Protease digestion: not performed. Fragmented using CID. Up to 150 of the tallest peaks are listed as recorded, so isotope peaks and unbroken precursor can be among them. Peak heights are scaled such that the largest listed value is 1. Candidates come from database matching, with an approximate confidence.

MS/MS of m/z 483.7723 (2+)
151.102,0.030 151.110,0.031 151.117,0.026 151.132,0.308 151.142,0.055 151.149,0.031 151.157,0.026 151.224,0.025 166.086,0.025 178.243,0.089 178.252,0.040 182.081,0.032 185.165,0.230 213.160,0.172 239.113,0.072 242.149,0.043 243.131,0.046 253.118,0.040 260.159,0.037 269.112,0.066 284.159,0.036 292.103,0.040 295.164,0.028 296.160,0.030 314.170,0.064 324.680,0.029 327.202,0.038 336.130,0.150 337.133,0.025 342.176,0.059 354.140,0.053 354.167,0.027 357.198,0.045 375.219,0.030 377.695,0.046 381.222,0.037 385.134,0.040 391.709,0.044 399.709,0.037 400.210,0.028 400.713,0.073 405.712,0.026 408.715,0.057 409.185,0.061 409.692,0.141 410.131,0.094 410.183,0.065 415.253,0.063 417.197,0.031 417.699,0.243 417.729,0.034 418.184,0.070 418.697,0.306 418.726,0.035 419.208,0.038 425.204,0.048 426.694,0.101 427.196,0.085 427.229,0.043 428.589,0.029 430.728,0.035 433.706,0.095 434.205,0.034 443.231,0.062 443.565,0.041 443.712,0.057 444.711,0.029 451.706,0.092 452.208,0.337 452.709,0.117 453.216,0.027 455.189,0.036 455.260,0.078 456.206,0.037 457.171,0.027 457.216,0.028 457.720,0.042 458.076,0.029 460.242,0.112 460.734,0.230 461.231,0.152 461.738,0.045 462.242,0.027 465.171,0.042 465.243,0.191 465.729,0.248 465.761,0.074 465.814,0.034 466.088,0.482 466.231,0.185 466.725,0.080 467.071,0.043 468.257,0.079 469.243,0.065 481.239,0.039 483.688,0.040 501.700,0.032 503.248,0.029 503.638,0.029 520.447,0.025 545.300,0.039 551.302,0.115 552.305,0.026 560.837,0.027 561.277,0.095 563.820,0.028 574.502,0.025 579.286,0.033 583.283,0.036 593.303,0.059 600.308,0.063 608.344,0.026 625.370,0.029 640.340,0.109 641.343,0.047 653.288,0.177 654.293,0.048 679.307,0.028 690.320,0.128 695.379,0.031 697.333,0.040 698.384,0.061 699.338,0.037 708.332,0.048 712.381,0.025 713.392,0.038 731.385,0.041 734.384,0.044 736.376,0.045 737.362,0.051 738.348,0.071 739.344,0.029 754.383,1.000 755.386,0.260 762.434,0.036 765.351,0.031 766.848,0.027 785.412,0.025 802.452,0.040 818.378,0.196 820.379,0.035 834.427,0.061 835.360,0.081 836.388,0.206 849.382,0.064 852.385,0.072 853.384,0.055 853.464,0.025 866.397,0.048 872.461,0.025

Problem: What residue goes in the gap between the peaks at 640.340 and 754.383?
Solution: The interval measures 114.043 and matches asparagine (N), residue mass 114.043.

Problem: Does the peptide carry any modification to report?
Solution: No, none.

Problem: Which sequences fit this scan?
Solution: IVNGQIHSV - 99%

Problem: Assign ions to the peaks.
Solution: 185.17 a2, 213.16 b2, 327.20 b3, 342.18 y3, 377.70 y7^2+, 427.23 y8^2+, 455.26 y4, 608.34 b6-NH3, 625.37 b6, 640.34 y6, 641.34 y6 iso1, 736.38 y7-H2O, 737.36 y7-NH3, 754.38 y7, 755.39 y7 iso1

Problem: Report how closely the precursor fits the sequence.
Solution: Calculated m/z: 483.7720; error: +0.6 ppm.

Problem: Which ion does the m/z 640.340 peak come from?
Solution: m/z 640.340: y6, the last 6 residues (GQIHSV), charge 1+.

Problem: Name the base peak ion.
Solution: m/z 754.383 is identified as y7, representing the last 7 residues (NGQIHSV), charge 1+.